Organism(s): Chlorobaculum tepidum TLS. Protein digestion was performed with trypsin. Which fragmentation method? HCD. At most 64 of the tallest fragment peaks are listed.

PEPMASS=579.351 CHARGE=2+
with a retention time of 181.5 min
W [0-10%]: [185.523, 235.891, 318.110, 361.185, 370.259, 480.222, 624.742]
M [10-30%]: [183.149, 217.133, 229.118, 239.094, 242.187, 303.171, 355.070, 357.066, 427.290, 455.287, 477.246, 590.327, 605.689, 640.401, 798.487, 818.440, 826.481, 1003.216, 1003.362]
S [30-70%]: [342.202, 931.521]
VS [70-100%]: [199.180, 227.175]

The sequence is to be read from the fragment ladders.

Neutral precursor mass: 1156.687 Da, from m/z 579.351 at charge 2+.

y fragments, read from the C-terminus, starting with one water and one proton (19.018):
y(n) 477.246: +458.228 = residues not identified by this step
y(n) 590.327: +113.081 = L/I
y(n) 818.440: +228.113 = a gap, perhaps D + L/I, or E + V, or M + P
y(n) 931.521: +113.081 = L/I
Last y ion to whole peptide (MH+): 226.17 = a gap consistent with L/I + L/I

Start at 1.007 (a proton) and follow the b series from the N-terminus:
b2 227.175: +226.168 = a gap consistent with L/I + L/I
b4 455.287: +228.112 = a gap, perhaps D + L/I, or E + V, or M + P

Across the two ladders, b 455.287 to the complement of y 818.440: 115.03 = D
Across the two ladders, b 455.287 to the complement of y 590.327: 113.09 = L/I

Result: [gap 226.168]LDLL[gap 458.228], incomplete where a mass is shown. Mass does not tell L from I, so L stands for either.

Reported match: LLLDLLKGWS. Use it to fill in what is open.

- LL: calculated 226.168, observed 226.168
- KGWS: calculated 458.228, observed 458.228
The peptide's calculated mass is 1156.686 Da.

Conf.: firm
Assigned peaks:
* 199.18 = a2
* 227.18 = b2
* 229.12 = int(LD)
* 242.19 = int(LK)
* 342.20 = int(LLD)
* 427.29 = a4
* 455.29 = b4
* 477.25 = y4
* 590.33 = y5
* 818.44 = y7
* 931.52 = y8